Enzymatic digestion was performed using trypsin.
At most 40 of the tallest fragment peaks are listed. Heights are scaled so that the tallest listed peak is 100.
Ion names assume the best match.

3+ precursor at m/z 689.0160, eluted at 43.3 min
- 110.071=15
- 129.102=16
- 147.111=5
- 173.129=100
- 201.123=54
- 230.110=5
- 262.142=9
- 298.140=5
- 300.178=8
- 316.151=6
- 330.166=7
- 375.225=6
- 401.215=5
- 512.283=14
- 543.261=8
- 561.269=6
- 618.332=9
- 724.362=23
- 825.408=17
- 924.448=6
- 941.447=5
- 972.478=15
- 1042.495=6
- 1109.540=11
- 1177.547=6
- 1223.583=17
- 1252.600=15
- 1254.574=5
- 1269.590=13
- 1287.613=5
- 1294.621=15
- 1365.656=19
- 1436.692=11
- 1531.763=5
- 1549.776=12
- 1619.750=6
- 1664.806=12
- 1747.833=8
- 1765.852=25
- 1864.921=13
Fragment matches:
mz,ion
147.11,y_1
262.14,y_2
375.23,y_3
512.28,y_4
724.36,y_6
825.41,y_7
972.48,y_8
1109.54,y_9
1223.58,y_10
1294.62,y_11
1365.66,y_12
1436.69,y_13
1549.78,y_14
1664.81,y_15
1765.85,y_16
1864.92,y_17
201.12,b_2
129.10,y_1-H2O
1531.76,y_14-H2O
1747.83,y_16-H2O
924.45,y_17-NH3++
173.13,a_2
298.14,internal-VTD-H2O
316.15,internal-VTD
330.17,internal-TDL
110.07,imm(H)
First choice: SLVTDLAAANHFTPDHLDK - confident, 99%
Modifications: none; Formula: C91H141N25O30; Mass error: -0.7 ppm; Bonds covered: 16 of 18; Order not fixed by the main ion series: S1-L2, P14-D15